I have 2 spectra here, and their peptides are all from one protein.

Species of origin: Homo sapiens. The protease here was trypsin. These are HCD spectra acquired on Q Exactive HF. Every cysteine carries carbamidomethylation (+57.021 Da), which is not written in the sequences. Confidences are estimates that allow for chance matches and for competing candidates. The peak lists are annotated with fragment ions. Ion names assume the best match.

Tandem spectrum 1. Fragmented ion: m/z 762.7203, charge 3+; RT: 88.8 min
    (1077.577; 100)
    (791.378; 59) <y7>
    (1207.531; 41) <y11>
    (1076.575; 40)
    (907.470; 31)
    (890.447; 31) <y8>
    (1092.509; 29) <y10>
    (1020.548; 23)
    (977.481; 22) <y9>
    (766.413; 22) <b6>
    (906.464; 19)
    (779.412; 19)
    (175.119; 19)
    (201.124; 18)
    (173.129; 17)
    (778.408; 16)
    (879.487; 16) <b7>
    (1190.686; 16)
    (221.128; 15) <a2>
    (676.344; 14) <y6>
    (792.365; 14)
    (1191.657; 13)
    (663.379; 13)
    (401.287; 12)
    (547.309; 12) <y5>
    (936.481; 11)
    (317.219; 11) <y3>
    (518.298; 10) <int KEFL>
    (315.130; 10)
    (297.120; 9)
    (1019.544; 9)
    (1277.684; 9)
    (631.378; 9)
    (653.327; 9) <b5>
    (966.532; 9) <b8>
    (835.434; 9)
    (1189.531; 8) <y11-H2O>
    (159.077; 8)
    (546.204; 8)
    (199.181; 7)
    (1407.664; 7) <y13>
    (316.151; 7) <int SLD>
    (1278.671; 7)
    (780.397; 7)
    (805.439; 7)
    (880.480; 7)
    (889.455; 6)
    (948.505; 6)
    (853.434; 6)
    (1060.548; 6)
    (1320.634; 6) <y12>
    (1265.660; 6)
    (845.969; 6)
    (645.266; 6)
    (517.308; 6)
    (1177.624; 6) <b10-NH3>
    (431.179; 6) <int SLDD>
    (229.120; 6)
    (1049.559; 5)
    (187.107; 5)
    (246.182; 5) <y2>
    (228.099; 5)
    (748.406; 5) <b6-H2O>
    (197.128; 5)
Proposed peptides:
#1 TFKEFLLSLDDSVDETEAVK - firm

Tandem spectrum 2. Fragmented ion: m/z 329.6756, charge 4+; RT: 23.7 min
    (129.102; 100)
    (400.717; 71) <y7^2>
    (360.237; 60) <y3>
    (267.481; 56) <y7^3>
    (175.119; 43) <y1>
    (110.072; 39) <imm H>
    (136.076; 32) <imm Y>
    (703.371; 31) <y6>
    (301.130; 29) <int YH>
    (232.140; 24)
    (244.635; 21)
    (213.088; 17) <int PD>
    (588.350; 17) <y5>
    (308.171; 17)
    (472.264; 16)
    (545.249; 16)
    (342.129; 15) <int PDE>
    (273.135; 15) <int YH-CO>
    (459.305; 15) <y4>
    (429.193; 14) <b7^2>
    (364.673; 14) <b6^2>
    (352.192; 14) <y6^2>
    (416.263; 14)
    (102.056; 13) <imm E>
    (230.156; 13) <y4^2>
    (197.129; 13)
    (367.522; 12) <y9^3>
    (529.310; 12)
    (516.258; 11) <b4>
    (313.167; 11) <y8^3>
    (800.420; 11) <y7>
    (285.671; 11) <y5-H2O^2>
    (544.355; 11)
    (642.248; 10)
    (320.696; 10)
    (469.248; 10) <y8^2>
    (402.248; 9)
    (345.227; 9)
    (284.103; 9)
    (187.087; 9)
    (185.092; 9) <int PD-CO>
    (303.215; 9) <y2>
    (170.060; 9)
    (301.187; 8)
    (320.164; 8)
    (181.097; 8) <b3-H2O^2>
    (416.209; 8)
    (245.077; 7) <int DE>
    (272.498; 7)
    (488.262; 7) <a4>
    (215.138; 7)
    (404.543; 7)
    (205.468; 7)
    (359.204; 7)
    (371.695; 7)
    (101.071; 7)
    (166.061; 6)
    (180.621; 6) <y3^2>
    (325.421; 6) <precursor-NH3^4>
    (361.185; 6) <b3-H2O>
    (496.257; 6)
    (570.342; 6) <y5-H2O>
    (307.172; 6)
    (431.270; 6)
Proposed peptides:
#1 SKYHPDEVGKR - firm

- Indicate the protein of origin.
  Serrate RNA effector molecule homolog (SRRT, Q9BXP5).

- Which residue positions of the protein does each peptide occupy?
  TFKEFLLSLDDSVDETEAVK (151-170), SKYHPDEVGKR (199-209).

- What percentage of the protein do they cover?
  4% of the protein: 31 of 876 residues.